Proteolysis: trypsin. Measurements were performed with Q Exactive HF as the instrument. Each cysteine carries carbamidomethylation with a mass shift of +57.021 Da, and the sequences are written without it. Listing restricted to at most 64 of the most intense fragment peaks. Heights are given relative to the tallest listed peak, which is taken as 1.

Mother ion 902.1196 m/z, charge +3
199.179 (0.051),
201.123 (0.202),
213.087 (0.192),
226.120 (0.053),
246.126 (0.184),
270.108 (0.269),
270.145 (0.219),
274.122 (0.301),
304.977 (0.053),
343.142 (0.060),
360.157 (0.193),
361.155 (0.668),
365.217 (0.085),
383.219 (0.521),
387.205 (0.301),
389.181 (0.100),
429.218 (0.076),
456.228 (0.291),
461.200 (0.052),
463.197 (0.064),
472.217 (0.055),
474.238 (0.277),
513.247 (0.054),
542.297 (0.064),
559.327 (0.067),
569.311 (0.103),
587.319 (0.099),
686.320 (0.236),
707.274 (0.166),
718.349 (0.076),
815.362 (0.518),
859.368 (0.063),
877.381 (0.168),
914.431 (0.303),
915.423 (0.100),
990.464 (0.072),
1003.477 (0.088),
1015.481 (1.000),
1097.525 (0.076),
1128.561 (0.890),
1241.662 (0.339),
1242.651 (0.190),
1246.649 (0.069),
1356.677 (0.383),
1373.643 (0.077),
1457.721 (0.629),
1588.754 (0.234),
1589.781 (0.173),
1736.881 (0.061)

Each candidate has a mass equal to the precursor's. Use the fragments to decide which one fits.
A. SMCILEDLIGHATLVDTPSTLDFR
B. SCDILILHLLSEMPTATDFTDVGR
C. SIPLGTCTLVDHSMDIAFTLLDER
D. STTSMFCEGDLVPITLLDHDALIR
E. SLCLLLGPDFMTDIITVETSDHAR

Option E: SLCLLLGPDFMTDIITVETSDHAR.

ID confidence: secure
Matched peaks: b2 = 201.123; PD internal = 213.087; LC-CO internal = 246.126; GPD internal = 270.108; LC internal = 274.122; b3-H2O = 343.142; PDF internal = 360.157; b3 = 361.155; y3 = 383.219; LCL internal = 387.205; b4-H2O = 456.228; b4 = 474.238; a5 = 559.327; b5-H2O = 569.311; b5 = 587.319; y6 = 686.320; PDFMTD internal = 707.274; y7 = 815.362; y8 = 914.431; y9 = 1015.481; y10 = 1128.561; y11 = 1241.662; y12 = 1356.677; y13 = 1457.721; y14 = 1588.754